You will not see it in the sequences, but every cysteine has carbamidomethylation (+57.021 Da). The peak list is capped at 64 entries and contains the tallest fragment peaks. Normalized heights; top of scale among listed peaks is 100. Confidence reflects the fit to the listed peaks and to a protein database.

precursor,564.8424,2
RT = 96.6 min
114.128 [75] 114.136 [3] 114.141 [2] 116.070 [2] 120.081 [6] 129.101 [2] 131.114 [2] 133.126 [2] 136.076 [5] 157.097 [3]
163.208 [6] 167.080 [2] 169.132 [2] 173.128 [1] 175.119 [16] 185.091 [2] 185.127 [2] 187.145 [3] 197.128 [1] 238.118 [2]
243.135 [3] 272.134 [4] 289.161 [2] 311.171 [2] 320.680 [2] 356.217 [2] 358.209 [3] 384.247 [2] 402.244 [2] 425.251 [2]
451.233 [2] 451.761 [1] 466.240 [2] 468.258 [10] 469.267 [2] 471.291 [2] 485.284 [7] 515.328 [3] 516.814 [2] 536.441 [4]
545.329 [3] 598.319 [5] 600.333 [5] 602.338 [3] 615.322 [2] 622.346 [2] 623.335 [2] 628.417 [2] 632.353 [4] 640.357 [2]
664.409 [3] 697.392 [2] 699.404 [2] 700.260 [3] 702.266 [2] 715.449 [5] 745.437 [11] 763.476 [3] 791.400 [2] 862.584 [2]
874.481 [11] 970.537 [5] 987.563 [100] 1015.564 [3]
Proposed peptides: {"(+28.03)-LLELFPVNR": "90%"}
Elemental formula: C54H89N13O13 | Monoisotopic mass: 1127.6703 Da | Error: -0.0 ppm | Share of listed intensity explained: 70% | Bond coverage: 7 of 8 | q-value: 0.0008 | Source protein: eIF5-mimic protein 1 (Bzw2, Q91VK1) | Residues: 216-224 | Species: Mus musculus | Observed mass: 1127.670 Da
Fragment annotation: 175.119 [y1], 289.161 [y2], 485.284 [y4], 632.353 [y5], 745.437 [y6], 874.481 [y7], 987.563 [y8], 384.247 [b3], 272.134 [y2-NH3], 468.258 [y4-NH3], 615.322 [y5-NH3], 970.537 [y8-NH3], 114.128 [a1], 169.132 [PV-CO internal], 197.128 [PV internal], 243.135 [LE internal], 311.171 [PVN internal], 356.217 [LEL internal], 120.081 [F immonium]

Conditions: In terms of species, the sample is from Mus musculus. The sample: strain: C57BL/6; material: primary cortical neurons (embryonic, 7 days in vitro); medium: neurobasal medium with B27; extract: N-terminal peptide enrichment (TAILS); fraction: fraction 2. enzyme=trypsin. Note that the data were acquired on LTQ Orbitrap with HCD fragmentation.